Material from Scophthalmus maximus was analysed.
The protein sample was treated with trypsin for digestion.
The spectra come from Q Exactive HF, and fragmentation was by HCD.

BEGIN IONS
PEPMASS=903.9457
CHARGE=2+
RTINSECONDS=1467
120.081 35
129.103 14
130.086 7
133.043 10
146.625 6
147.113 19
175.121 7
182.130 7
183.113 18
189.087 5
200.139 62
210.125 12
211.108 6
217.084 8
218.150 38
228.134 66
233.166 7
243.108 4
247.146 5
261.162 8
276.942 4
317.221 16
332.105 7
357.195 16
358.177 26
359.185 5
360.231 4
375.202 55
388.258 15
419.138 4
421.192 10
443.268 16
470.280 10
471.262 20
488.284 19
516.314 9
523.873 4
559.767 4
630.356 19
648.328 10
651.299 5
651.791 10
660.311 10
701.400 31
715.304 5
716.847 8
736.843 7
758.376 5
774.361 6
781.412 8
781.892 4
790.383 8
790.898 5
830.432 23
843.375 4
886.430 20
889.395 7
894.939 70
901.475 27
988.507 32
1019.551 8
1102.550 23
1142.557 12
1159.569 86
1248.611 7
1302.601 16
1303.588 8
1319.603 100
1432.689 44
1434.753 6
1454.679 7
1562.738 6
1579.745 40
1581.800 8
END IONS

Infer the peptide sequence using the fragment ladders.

The precursor's neutral mass is 1805.877 Da, given m/z 903.9457 and charge 2+.

We read the y series from the C-terminus, starting from water plus a proton (19.018):
y1 147.113: +128.095 = K
y2 218.150: +71.037 = A
y3 317.221: +99.071 = V
y4 388.258: +71.037 = A
y5 516.314: +128.056 = Q
y6 630.356: +114.042 = N
y7 701.400: +71.044 = A
y8 830.432: +129.032 = E
y9 901.475: +71.043 = A
y10 988.507: +87.032 = S
y11 1102.550: +114.043 = N
y12 1159.569: +57.019 = G
y13 1319.603: +160.034 = C(+57.02)
y14 1432.689: +113.086 = L/I
y15 1579.745: +147.056 = F
Spacing between the final y ion and MH+: 227.14 = a gap consistent with A + R, or L/I + N, or Q + V

b ions, from the N-terminus, starting at a proton (1.007):
b2 228.134: +227.127 = a gap consistent with A + R, or L/I + N, or Q + V
b3 375.202: +147.068 = F
b4 488.284: +113.082 = L/I

So far the sequence reads {227.127}FLC[+57.0215]GNSAEANQAVAK, with masses in place of the unread parts. Leu and Ile weigh the same, so both are written L.

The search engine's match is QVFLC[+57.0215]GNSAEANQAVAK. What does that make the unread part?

227.127 Da is QV, whose residues add up to 227.127.
Total: 1805.873 Da calculated, 1805.877 Da from the precursor.

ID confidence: secure
Fragment assignments:
147.113  y1
218.150  y2
317.221  y3
388.258  y4
516.314  y5
630.356  y6
701.400  y7
830.432  y8
901.475  y9
988.507  y10
1102.550  y11
1159.569  y12
1319.603  y13
660.311  y13 2+
1432.689  y14
716.847  y14 2+
1579.745  y15
790.383  y15 2+
228.134  b2
375.202  b3
488.284  b4
129.103  y1-H2O
130.086  y1-NH3
1142.557  y12-NH3
651.299  y13-H2O 2+
651.791  y13-NH3 2+
1562.738  y15-NH3
210.125  b2-H2O
211.108  b2-NH3
357.195  b3-H2O
358.177  b3-NH3
470.280  b4-H2O
471.262  b4-NH3
889.395  b8-NH3
200.139  a2
894.939  parent-H2O 2+
233.166  int FL-CO
243.108  int NQ
247.146  int VF
261.162  int FL
332.105  int C[+57.0215]GN
360.231  int VFL
419.138  int C[+57.0215]GNS
421.192  int FLC[+57.0215]
120.081  imm. F
133.043  imm. C(cam)